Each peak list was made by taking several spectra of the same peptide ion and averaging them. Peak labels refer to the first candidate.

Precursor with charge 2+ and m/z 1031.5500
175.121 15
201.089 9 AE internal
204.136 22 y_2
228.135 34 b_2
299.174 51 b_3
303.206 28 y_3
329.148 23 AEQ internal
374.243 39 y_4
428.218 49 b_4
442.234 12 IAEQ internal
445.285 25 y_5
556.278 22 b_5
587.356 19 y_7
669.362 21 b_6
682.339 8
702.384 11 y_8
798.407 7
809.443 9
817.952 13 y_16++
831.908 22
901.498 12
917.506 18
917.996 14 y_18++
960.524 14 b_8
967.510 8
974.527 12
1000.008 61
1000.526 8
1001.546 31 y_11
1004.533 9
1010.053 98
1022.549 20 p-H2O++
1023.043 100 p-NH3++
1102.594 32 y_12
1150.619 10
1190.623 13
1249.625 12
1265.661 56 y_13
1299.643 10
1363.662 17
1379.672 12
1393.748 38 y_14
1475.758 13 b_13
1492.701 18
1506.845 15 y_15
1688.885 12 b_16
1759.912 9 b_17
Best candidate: [Carbamyl]-AIAEQLKYTGNKDAAAAVGK
Confidence in the match: confident, 99%
Cleavages seen: 14 of 19
Organism: Escherichia coli

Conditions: organism=Escherichia coli. Acquired with HCD fragmentation.